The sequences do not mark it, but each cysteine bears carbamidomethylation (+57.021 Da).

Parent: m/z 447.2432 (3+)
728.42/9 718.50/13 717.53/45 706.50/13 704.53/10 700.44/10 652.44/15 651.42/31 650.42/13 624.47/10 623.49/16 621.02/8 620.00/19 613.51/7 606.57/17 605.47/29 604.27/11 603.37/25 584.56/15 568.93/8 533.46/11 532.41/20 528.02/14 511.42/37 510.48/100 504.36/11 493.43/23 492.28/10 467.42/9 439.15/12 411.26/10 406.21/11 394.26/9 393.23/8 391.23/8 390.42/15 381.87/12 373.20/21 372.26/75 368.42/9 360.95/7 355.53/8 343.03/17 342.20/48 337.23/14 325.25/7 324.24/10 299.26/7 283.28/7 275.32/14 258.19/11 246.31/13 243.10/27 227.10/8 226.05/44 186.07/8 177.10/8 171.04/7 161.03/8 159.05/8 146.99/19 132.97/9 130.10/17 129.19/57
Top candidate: NKVPALNACPQK
ID confidence: very strong
Runners-up: none
Formula: C57H98N18O17S
Share of listed intensity explained: 47%
Cleavages seen: 9 of 11
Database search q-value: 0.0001
Taxon: Methylorubrum extorquens
Observed mass: 1338.708 Da
Matched peaks:
728.42/9(unknown) 718.50/13(y6 M+1) 717.53/45(y6) 706.50/13(unknown) 704.53/10(unknown) 700.44/10(unknown) 652.44/15(unknown) 651.42/31(unknown) 650.42/13(unknown) 624.47/10(unknown) 623.49/16(b6) 621.02/8(unknown) 620.00/19(unknown) 613.51/7(y11(2+)) 606.57/17(unknown) 605.47/29(unknown) 604.27/11(y5 M+1) 603.37/25(y5) 584.56/15(unknown) 568.93/8(unknown) 533.46/11(unknown) 532.41/20(y4) 528.02/14(unknown) 511.42/37(b5 M+1) 510.48/100(b5) 504.36/11(unknown) 493.43/23(unknown) 492.28/10(b5-H2O) 467.42/9(unknown) 439.15/12(unknown) 411.26/10(unknown) 406.21/11(unknown) 394.26/9(unknown) 393.23/8(unknown) 391.23/8(unknown) 390.42/15(unknown) 381.87/12(unknown) 373.20/21(y3 M+1) 372.26/75(y3) 368.42/9(unknown) 360.95/7(unknown) 355.53/8(unknown) 343.03/17(unknown) 342.20/48(b3) 337.23/14(unknown) 325.25/7(unknown) 324.24/10(b3-H2O) 299.26/7(unknown) 283.28/7(unknown) 275.32/14(y2) 258.19/11(unknown) 246.31/13(unknown) 243.10/27(b2) 227.10/8(unknown) 226.05/44(unknown) 186.07/8(unknown) 177.10/8(unknown) 171.04/7(unknown) 161.03/8(unknown) 159.05/8(unknown) 146.99/19(unknown) 132.97/9(unknown) 130.10/17(unknown) 129.19/57(y1-H2O)

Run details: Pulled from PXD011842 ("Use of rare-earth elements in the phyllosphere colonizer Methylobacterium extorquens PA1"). Material from Methylorubrum extorquens PA1 was analysed. The digestion used trypsin. Measured on Orbitrap Fusion (HCD). Fragments were measured at unit resolution, so match them within 0.5 m/z.